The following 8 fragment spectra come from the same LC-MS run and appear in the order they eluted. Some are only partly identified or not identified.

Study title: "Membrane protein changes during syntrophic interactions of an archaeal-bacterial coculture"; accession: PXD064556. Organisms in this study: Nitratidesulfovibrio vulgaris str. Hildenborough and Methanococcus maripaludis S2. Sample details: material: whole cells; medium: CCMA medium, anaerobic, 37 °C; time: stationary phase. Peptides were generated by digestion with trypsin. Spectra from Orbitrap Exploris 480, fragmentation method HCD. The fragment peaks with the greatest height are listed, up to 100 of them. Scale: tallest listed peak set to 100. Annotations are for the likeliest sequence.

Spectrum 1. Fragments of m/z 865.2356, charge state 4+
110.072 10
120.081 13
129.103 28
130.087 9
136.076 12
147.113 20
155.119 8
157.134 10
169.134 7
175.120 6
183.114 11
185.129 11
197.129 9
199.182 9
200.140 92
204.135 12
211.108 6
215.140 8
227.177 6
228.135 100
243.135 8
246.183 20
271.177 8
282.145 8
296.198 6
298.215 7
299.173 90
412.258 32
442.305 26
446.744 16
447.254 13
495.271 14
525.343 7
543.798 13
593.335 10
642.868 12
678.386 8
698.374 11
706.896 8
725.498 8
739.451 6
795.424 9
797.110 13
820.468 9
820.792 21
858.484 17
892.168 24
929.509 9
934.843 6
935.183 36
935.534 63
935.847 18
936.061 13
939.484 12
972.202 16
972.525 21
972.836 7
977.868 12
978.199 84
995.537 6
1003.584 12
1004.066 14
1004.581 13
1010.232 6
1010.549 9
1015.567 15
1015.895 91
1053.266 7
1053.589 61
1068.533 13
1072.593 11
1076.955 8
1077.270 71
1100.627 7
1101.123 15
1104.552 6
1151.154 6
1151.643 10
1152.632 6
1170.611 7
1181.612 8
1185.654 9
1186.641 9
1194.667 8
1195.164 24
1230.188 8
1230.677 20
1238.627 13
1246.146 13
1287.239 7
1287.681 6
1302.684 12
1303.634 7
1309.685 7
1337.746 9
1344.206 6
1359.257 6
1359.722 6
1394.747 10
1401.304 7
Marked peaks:
- 147.113: y1
- 246.183: y2
- 442.305: y4
- 725.498: y7
- 1003.584: y18^2
- 1100.627: y20^2
- 1151.154: y21^2
- 1194.667: y22^2
- 1230.188: y23^2
- 820.468: y23^3
- 934.843: y26^3
- 977.868: y27^3
- 1015.567: y28^3
- 1053.266: y29^3
- 228.135: b2
- 299.173: b3
- 412.258: b4
- 525.343: b5
- 129.103: y1-18
- 130.087: y1-17
- 1185.654: y22-18^2
- 211.108: b2-17
- 282.145: b3-17
- 200.140: a2
- 271.177: a3
- 296.198: internal PVV
- 298.215: internal LAL
- 110.072: Imm-H
- 136.076: Imm-Y
- 935.183: y26^3+i
- 978.199: y27^3+i
- 1015.895: y28^3+i
- 1101.123: y20^2+i
- 1195.164: y22^2+i
Putative IDs:
- NLALLEETLASTGHHPVYVELTRADLGLPVVK as its M+2 isotope, 0.90
Formula: C156H255N41O47
Share of listed intensity explained: 50%
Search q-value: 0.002
Source protein: YcaO domain-containing protein (DVU_1223, Q72CR0)
Taxon: Nitratidesulfovibrio vulgaris

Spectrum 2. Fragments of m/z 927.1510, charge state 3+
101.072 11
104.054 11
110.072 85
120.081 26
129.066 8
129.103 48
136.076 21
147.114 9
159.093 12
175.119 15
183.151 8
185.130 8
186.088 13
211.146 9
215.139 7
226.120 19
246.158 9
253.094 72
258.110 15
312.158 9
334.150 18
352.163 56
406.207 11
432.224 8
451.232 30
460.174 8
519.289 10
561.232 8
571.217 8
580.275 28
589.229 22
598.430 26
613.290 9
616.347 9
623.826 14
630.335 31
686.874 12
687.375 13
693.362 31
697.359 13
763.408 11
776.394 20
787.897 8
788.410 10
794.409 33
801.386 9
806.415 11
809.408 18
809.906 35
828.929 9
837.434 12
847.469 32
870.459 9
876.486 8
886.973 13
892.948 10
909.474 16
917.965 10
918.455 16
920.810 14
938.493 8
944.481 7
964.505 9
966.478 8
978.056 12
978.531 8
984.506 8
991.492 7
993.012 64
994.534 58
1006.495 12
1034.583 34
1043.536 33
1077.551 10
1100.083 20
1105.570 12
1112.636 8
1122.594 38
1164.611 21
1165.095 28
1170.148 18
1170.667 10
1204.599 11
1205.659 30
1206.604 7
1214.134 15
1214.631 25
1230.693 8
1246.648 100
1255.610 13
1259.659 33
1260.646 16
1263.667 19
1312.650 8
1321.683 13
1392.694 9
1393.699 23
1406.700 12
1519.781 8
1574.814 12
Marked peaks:
- 175.119: y1
- 406.207: y4
- 519.289: y5
- 847.469: y9
- 994.534: y10
- 1122.594: y11
- 1259.659: y12
- 630.335: y12^2
- 686.874: y13^2
- 1574.814: y15
- 787.897: y15^2
- 837.434: y16^2
- 886.973: y17^2
- 944.481: y18^2
- 993.012: y19^2
- 1043.536: y20^2
- 1100.083: y21^2
- 1164.611: y22^2
- 1214.134: y23^2
- 1263.667: y24^2
- 253.094: b2
- 352.163: b3
- 451.232: b4
- 226.120: b4^2
- 580.275: b5
- 693.362: b6
- 794.409: b7
- 1006.495: b9
- 1105.570: b10
- 1406.700: b13
- 1519.781: b14
- 828.929: b15^2
- 892.948: b16^2
- 966.478: b17^2
- 984.506: y19-17^2
- 334.150: b3-18
- 776.394: b7-18
- 1206.604: b23-18^2
- 920.810: precursor-18^3
- 215.139: internal LT
- 312.158: internal PDV
- 613.290: internal PDVVSD
- 101.072: Imm-Q
- 110.072: Imm-H
- 120.081: Imm-F
- 687.375: y13^2+i
- 1214.631: y23^2+i
Putative IDs:
- HDVVELTPDVVSDIHQFGGTILGSSR as its M+1 isotope, 0.99
Formula: C121H192N34O41
Share of listed intensity explained: 56%
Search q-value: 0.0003
Source protein: ATP-dependent 6-phosphofructokinase (pfkA, Q72AD6)
Taxon: Nitratidesulfovibrio vulgaris

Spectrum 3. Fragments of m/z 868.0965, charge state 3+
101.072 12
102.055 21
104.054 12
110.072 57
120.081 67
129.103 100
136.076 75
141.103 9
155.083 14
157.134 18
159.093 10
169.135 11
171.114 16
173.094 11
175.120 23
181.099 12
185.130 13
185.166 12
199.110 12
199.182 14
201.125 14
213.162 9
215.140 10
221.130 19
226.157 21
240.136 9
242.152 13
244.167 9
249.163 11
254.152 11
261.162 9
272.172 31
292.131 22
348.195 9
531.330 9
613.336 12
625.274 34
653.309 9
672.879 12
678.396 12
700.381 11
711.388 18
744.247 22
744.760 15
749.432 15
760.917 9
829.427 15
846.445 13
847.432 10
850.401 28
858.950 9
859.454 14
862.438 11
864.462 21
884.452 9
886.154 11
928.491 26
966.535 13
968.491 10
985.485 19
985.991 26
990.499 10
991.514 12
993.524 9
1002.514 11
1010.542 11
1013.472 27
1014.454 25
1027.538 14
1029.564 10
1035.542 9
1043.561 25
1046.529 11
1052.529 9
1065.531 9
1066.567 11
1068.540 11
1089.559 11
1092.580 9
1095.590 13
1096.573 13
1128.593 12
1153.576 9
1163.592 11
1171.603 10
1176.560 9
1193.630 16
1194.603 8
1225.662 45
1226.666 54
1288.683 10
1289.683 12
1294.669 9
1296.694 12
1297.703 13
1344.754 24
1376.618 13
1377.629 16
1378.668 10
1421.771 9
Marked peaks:
- 175.120: y1
- 272.172: y2
- 700.381: y5
- 829.427: y6
- 928.491: y7
- 1027.538: y8
- 1128.593: y9
- 1225.662: y10
- 613.336: y10^2
- 1296.694: y11
- 625.274: b6
- 850.401: b9
- 1376.618: b13
- 1010.542: y8-17
- 292.131: internal GAY
- 102.055: Imm-E
- 104.054: Imm-M
- 110.072: Imm-H
- 136.076: Imm-Y
- 159.093: Imm-W
- 1226.666: y10+i
- 1297.703: y11+i
- 1377.629: b13+i
Putative IDs:
- HGEGLMPGAYYEAPTVVEEWLPR as its M+1 isotope, 0.99
Formula: C119H173N29O35S
Share of listed intensity explained: 34%
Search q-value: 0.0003
Source protein: Transcription-repair-coupling factor (mfd, Q72AT7)
Taxon: Nitratidesulfovibrio vulgaris

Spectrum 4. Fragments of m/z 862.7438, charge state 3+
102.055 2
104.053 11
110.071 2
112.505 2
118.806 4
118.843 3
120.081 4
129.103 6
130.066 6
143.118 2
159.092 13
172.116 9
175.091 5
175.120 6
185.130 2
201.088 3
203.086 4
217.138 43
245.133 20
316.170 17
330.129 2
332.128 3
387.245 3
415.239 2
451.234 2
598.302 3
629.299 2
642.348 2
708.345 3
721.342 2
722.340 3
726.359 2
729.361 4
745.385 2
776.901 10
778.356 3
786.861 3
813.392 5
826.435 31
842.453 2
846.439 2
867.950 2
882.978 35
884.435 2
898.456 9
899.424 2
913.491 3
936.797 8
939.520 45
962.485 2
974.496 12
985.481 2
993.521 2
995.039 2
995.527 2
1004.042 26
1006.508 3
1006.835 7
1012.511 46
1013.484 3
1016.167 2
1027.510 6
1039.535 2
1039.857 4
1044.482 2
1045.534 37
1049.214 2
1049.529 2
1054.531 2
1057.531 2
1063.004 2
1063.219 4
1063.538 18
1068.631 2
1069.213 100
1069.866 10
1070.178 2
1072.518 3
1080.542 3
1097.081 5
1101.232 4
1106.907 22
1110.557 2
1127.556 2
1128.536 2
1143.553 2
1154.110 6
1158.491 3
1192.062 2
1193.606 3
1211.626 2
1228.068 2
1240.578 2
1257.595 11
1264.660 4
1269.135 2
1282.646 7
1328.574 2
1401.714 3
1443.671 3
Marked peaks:
- 175.120: y1
- 745.385: y7
- 846.439: y8
- 1080.542: y10
- 1193.606: y11
- 1264.660: y12
- 1401.714: y13
- 867.950: y16^2
- 1027.510: y19^2
- 1063.004: y20^2
- 1127.556: y21^2
- 1192.062: y22^2
- 203.086: b2
- 332.128: b3
- 175.091: a2
- 102.055: Imm-E
- 104.053: Imm-M
- 110.071: Imm-H
- 120.081: Imm-F
Putative IDs:
- MAEEAGFDAVYHALSFTGAEELAR as its M+1 isotope, 0.90
Formula: C114H169N29O38S
Share of listed intensity explained: 9%
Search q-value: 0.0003
Source protein: Lipoprotein, putative (DVU_0583, Q72EJ5)
Taxon: Nitratidesulfovibrio vulgaris

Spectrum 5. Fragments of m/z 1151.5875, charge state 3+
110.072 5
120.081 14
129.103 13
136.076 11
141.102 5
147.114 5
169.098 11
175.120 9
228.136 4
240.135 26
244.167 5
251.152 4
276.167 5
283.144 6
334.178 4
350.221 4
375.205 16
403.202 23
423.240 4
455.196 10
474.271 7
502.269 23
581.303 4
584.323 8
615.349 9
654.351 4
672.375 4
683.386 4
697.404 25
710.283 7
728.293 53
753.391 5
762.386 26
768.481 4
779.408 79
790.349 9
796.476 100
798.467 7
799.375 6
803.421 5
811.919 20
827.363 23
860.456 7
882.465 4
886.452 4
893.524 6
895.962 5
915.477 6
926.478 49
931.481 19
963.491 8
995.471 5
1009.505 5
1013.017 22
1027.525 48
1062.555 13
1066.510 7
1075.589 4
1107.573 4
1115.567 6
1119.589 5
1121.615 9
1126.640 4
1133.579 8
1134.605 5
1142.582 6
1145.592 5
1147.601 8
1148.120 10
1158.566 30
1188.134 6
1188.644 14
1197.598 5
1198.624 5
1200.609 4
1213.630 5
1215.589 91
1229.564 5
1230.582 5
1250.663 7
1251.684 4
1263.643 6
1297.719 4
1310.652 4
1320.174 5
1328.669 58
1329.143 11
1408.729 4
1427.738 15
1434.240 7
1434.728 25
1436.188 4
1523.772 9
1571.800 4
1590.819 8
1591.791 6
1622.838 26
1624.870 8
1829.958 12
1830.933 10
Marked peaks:
- 175.120: y1
- 276.167: y2
- 423.240: y3
- 581.303: y5
- 779.408: y7
- 926.478: y8
- 1027.525: y9
- 1158.566: y10
- 1215.589: y11
- 1328.669: y12
- 1427.738: y13
- 1590.819: y14
- 1829.958: y17
- 915.477: y17^2
- 1434.728: y27^2
- 334.178: b3
- 584.323: b5
- 697.404: b6
- 796.476: b7
- 893.524: b8
- 1121.615: b10
- 1250.663: b11
- 654.351: b12^2
- 1408.729: b13
- 1523.772: b14
- 762.386: b14^2
- 1622.838: b15
- 811.919: b15^2
- 860.456: b16^2
- 895.962: b17^2
- 931.481: b18^2
- 1013.017: b19^2
- 1062.555: b20^2
- 1147.601: b22^2
- 1263.643: b24^2
- 1009.505: y9-18
- 1310.652: y12-18
- 753.391: b14-18^2
- 768.481: a7
- 1145.592: precursor-17^3
- 141.102: internal PA-28
- 169.098: internal PA
- 240.135: internal PAA
- 251.152: internal LH
- 350.221: internal VLH
- 403.202: internal PAAY
- 455.196: internal PPME
- 502.269: internal PAAYV
- 615.349: internal PAAYVL
- 110.072: Imm-H
- 120.081: Imm-F
- 136.076: Imm-Y
Putative IDs:
- YAVLHIVPPMEGTDVPAAYVLGMTFPTSAFTR as its M+1 isotope, 0.99
Formula: C160H243N37O44S2
Share of listed intensity explained: 72%
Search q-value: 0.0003
Source protein: Uncharacterized protein (DVU_0255, Q72FF9)
Taxon: Nitratidesulfovibrio vulgaris

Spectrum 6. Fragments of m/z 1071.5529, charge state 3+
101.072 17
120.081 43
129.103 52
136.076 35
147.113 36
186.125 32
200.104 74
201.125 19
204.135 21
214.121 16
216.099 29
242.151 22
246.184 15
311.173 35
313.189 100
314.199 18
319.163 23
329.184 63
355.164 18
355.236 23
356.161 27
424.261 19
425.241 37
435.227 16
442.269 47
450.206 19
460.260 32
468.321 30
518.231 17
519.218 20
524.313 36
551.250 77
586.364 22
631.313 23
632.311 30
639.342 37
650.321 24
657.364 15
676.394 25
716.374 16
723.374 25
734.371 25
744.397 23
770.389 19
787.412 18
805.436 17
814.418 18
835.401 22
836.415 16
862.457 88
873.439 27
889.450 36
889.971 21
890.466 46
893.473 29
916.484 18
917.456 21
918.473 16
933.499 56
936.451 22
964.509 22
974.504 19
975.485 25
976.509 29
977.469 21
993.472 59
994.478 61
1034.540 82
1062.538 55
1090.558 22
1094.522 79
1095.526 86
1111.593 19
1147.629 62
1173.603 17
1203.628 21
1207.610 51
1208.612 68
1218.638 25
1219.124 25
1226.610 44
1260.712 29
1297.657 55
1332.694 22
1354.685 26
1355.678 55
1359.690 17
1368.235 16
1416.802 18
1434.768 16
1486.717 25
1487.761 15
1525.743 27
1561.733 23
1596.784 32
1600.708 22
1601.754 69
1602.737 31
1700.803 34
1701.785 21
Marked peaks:
- 147.113: y1
- 246.184: y2
- 676.394: y6
- 805.436: y7
- 862.457: y8
- 933.499: y9
- 1034.540: y10
- 1147.629: y11
- 1260.712: y12
- 890.466: y17^2
- 200.104: b2
- 313.189: b3
- 460.260: b4
- 814.418: b8
- 977.469: b9
- 1090.558: b10
- 1332.694: b12
- 129.103: y1-18
- 787.412: y7-18
- 916.484: y9-17
- 355.164: internal PGAE
- 518.231: internal PGAEY
- 631.313: internal PGAEYL
- 101.072: Imm-Q
- 120.081: Imm-F
- 136.076: Imm-Y
Putative IDs:
- AQLFPGAEYLLETPSGN(deam)YLLTAGESTLEVK, 0.70
- AQLFPGAEYLLETPSGNYLLTAGESTLEVK as its M+1 isotope, 0.20
The 1 Da shift has two readings: isotope or deamidation.
Source protein: Uncharacterized protein (Dvul_0996, A0A0H3A950)
Taxon: Nitratidesulfovibrio vulgaris

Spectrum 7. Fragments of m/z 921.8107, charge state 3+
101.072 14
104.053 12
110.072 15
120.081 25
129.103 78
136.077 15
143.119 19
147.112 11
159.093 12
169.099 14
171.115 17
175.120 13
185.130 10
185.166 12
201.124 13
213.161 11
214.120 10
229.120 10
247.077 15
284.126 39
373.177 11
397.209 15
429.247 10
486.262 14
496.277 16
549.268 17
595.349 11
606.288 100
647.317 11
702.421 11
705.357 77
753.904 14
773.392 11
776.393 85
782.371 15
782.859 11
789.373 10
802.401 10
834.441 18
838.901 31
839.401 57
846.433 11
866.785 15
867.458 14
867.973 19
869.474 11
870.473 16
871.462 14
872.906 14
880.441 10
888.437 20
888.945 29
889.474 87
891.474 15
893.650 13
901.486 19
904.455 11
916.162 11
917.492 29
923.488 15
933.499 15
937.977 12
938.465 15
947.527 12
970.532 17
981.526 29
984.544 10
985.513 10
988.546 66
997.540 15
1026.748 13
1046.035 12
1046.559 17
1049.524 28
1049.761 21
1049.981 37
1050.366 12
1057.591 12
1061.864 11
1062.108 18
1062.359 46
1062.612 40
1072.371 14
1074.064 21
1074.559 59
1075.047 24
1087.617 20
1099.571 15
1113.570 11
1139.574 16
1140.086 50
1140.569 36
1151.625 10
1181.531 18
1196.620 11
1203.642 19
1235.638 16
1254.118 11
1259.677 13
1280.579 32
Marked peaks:
- 175.120: y1
- 549.268: y5
- 606.288: y6
- 705.357: y7
- 776.393: y8
- 889.474: y9
- 988.546: y10
- 1087.617: y11
- 867.458: y17^2
- 1074.064: y21^2
- 1139.574: y22^2
- 373.177: b4
- 486.262: b5
- 1181.531: b11
- 1280.579: b12
- 871.462: y9-18
- 970.532: y10-18
- 129.103: a2
- 284.126: internal PAD
- 397.209: internal PADL
- 496.277: internal PADLV
- 595.349: internal PADLVV
- 101.072: Imm-Q
- 104.053: Imm-M
Putative IDs:
- GVDTLMGEQVEVPADLVVLAVGAESSR + a sodium ion in place of a proton (+21.982 Da) (site open), 0.90
Source protein: Heterodisulfide reductase, A subunit (hdrA, Q729E9)
Taxon: Nitratidesulfovibrio vulgaris

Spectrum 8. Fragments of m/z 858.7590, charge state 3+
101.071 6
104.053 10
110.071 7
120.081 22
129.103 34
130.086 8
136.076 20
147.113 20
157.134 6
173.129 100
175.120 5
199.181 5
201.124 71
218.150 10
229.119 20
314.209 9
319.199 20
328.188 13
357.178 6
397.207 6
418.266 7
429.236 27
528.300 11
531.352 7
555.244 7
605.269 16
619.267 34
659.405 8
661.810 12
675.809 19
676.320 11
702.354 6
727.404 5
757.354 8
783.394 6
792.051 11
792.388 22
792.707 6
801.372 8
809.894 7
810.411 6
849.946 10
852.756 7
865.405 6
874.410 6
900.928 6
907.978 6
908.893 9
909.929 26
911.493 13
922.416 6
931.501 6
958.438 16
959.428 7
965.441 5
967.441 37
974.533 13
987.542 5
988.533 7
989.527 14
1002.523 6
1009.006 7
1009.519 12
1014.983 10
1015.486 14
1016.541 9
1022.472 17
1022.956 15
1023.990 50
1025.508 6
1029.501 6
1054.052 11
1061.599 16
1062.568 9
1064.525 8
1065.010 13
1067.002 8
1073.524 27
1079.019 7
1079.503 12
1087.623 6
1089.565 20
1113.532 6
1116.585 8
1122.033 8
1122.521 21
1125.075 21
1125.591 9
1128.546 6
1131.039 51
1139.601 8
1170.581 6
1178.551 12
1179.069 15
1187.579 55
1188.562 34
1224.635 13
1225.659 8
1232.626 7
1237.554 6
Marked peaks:
- 147.113: y1
- 218.150: y2
- 319.199: y3
- 418.266: y4
- 531.352: y5
- 659.405: y6
- 1061.599: y10
- 1224.635: y11
- 809.894: y14^2
- 874.410: y15^2
- 909.929: y16^2
- 967.441: y17^2
- 1023.990: y18^2
- 1073.524: y19^2
- 1131.039: y20^2
- 1187.579: y21^2
- 792.051: y21^3
- 201.124: b2
- 314.209: b3
- 429.236: b4
- 528.300: b5
- 129.103: y1-18
- 130.086: y1-17
- 801.372: y14-17^2
- 865.405: y15-18^2
- 900.928: y16-18^2
- 958.438: y17-18^2
- 1014.983: y18-18^2
- 1015.486: y18-17^2
- 1064.525: y19-18^2
- 1065.010: y19-17^2
- 1122.033: y20-18^2
- 1122.521: y20-17^2
- 1178.551: y21-18^2
- 1179.069: y21-17^2
- 173.129: a2
- 852.756: precursor-18^3
- 229.119: internal LD
- 328.188: internal LDV
- 357.178: internal EVQ
- 101.071: Imm-Q
- 136.076: Imm-Y
- 792.388: y21^3+i
Putative IDs:
- SLLDVLDAENELYSSEVQLVTAK and a calcium ion in place of two protons (+37.947 Da), position not fixed by the fragments, 0.90
Source protein: Type I secretion outer membrane protein, TolC family (DVU_1013, Q72DB6)
Taxon: Nitratidesulfovibrio vulgaris